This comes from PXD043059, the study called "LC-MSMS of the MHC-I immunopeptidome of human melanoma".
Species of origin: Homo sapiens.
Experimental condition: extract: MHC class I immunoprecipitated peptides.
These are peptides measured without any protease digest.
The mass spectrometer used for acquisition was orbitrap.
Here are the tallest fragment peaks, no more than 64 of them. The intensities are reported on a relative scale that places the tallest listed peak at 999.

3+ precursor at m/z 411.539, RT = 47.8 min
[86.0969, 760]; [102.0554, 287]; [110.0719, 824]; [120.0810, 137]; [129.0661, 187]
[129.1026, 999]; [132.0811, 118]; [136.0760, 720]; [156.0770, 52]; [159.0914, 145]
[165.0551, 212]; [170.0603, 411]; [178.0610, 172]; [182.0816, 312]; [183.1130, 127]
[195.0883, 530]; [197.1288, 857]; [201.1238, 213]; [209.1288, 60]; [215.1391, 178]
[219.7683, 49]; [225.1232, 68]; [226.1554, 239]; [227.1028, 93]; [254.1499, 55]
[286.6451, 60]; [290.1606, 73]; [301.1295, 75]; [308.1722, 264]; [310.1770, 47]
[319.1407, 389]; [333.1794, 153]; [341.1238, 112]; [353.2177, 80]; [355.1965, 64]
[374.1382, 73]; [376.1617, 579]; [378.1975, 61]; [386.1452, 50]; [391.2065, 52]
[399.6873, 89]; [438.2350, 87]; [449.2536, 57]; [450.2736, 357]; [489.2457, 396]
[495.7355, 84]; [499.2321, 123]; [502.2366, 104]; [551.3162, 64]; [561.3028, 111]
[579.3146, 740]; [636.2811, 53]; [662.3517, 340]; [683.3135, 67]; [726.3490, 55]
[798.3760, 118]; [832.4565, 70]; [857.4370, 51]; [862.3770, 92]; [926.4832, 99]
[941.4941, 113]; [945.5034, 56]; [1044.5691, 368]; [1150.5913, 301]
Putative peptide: EIKPEM(ox)IGHY - almost certain, 99%
Elemental formula: C55H85N13O17S
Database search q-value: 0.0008
Organism: Homo sapiens
Precursor neutral mass: 1231.595 Da
Peak annotations: 86.0969 [imm. L/I] | 102.0554 [a1] | 110.0719 [imm. H] | 136.0760 [imm. Y] | 182.0816 [y1] | 195.0883 [int. GH] | 215.1391 [a2] | 225.1232 [b2-H2O] | 226.1554 [int. KP] | 227.1028 [int. PE] | 290.1606 [b5-H2O^2] | 301.1295 [y2-H2O] | 308.1722 [int. IGH] | 319.1407 [y2] | 353.2177 [b3-H2O] | 355.1965 [int. KPE] | 374.1382 [int. PEM(ox)] | 376.1617 [y3] | 450.2736 [b4-H2O] | 489.2457 [y4] | 495.7355 [y8^2] | 502.2366 [int. KPEM(ox)] | 579.3146 [b5-H2O] | 636.2811 [y5] | 726.3490 [b6-H2O] | 798.3760 [y7-CH4SO] | 857.4370 [b7] | 862.3770 [y7]